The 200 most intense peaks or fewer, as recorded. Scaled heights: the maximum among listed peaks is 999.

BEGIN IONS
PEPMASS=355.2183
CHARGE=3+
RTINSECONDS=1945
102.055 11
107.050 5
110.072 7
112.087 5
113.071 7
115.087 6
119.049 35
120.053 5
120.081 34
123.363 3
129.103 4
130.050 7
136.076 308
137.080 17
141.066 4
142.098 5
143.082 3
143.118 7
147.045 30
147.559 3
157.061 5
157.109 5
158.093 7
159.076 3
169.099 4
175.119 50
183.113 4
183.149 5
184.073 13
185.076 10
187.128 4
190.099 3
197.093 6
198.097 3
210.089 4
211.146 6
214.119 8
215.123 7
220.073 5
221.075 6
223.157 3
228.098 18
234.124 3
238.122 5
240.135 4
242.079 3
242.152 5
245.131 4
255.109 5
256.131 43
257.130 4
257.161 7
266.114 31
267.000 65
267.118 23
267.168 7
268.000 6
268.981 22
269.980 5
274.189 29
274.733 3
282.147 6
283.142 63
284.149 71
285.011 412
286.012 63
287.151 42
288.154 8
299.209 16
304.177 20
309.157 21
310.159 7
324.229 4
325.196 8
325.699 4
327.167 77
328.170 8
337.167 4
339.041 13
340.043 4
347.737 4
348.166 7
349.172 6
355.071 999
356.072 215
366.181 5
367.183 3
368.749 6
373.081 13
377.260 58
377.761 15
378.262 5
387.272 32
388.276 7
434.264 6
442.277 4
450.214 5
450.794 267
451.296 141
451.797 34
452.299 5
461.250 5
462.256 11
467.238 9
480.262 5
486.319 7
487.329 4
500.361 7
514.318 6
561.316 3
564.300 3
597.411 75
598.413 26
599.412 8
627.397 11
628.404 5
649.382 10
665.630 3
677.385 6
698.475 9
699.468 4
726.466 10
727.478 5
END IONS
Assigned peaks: 175.119 -> y1 | 274.189 -> y2 | 387.272 -> y3 | 500.361 -> y4 | 597.411 -> y5 | 299.209 -> y5(2+) | 377.260 -> y6(2+) | 450.794 -> y7(2+) | 467.238 -> b3 | 234.124 -> b3(2+) | 564.300 -> b4 | 677.385 -> b5 | 157.109 -> y1-H2O | 158.093 -> y1-NH3 | 257.161 -> y2-NH3 | 368.749 -> y6-NH3(2+) | 442.277 -> y7-NH3(2+) | 450.214 -> b3-NH3 | 283.142 -> a2 | 649.382 -> a5 | 183.149 -> int PI-CO | 211.146 -> int PI | 304.177 -> int FR | 324.229 -> int PII | 514.318 -> int FRPI | 112.087 -> immonium R-NH3 | 120.081 -> immonium F | 136.076 -> immonium Y | 137.080 -> immonium Y isotope | 377.761 -> y6(2+) isotope | 378.262 -> y6(2+) 2nd isotope | 388.276 -> y3 isotope | 451.296 -> y7(2+) isotope | 451.797 -> y7(2+) 2nd isotope | 452.299 -> y7(2+) 3rd isotope | 598.413 -> y5 isotope | 599.412 -> y5 2nd isotope
First choice: YFRPIIVR, near certain
Modified residues: none; Intensity explained: 34%; Backbone bonds with an ion: 7 of 7; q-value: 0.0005; Order not fixed by the main ion series: none

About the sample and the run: The analysed material came from Saccharomyces cerevisiae. Sample details: material: mitochondria; method: Orbitrap Exploris 480, DDA positive mode. Digestion: trypsin.